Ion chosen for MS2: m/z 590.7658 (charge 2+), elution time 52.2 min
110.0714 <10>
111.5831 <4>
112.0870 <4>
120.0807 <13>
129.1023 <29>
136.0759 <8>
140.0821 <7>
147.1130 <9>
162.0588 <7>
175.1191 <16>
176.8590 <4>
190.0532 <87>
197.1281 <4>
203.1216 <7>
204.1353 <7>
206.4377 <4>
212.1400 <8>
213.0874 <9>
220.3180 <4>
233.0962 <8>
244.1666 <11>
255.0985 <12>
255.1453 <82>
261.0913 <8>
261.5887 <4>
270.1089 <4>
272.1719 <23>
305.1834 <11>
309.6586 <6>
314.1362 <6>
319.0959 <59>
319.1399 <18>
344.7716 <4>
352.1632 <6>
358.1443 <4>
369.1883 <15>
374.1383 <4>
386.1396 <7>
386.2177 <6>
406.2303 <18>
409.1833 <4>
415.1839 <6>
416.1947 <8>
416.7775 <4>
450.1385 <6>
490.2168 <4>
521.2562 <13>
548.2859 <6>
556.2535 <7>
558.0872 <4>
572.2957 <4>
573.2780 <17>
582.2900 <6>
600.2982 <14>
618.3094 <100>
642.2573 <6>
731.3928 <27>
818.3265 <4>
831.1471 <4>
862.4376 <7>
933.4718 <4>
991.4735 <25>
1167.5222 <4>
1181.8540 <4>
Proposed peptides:
1. (+42.01)-M(+15.99)EMLPDTTGK: near certain
Theoretical neutral mass: 1179.5152 Da
Mass error: +1.6 ppm
Explained intensity: 58%
Source protein: Synaptopodin-2 (SYNPO2, Q9UMS6)
Location: 481-490
Protein's organism: Homo sapiens
Marked peaks:
110.0714 <10> [unassigned]
111.5831 <4> [unassigned]
112.0870 <4> [unassigned]
120.0807 <13> [unassigned]
129.1023 <29> [y1-H2O]
136.0759 <8> [unassigned]
140.0821 <7> [unassigned]
147.1130 <9> [y1]
162.0588 <7> [a1]
175.1191 <16> [unassigned]
176.8590 <4> [unassigned]
190.0532 <87> [b1]
197.1281 <4> [unassigned]
203.1216 <7> [unassigned]
204.1353 <7> [y2]
206.4377 <4> [unassigned]
212.1400 <8> [unassigned]
213.0874 <9> [int PD]
220.3180 <4> [unassigned]
233.0962 <8> [int EM-CO]
244.1666 <11> [unassigned]
255.0985 <12> [b2-CH4SO]
255.1453 <82> [unassigned]
261.0913 <8> [int EM]
261.5887 <4> [unassigned]
270.1089 <4> [unassigned]
272.1719 <23> [unassigned]
305.1834 <11> [y3]
309.6586 <6> [y6++]
314.1362 <6> [int PDT]
319.0959 <59> [b2]
319.1399 <18> [unassigned]
344.7716 <4> [unassigned]
352.1632 <6> [unassigned]
358.1443 <4> [unassigned]
369.1883 <15> [unassigned]
374.1383 <4> [unassigned]
386.1396 <7> [b3-CH4SO]
386.2177 <6> [unassigned]
406.2303 <18> [y4]
409.1833 <4> [unassigned]
415.1839 <6> [int PDTT]
416.1947 <8> [unassigned]
416.7775 <4> [unassigned]
450.1385 <6> [b3]
490.2168 <4> [unassigned]
521.2562 <13> [y5]
548.2859 <6> [unassigned]
556.2535 <7> [unassigned]
558.0872 <4> [unassigned]
572.2957 <4> [unassigned]
573.2780 <17> [unassigned]
582.2900 <6> [unassigned]
600.2982 <14> [y6-H2O]
618.3094 <100> [y6]
642.2573 <6> [b5-H2O]
731.3928 <27> [y7]
818.3265 <4> [unassigned]
831.1471 <4> [unassigned]
862.4376 <7> [y8]
933.4718 <4> [unassigned]
991.4735 <25> [y9]
1167.5222 <4> [unassigned]
1181.8540 <4> [unassigned]

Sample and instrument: Organism: Homo sapiens. Experimental condition: clinical group: histologically normal; time: adult; material: urinary bladder; extract: SDS-PAGE gel protein fractionation; method: gel fractionation, LTQ Orbitrap Elite; fraction: 09. Protease: trypsin. Fragmentation used: HCD.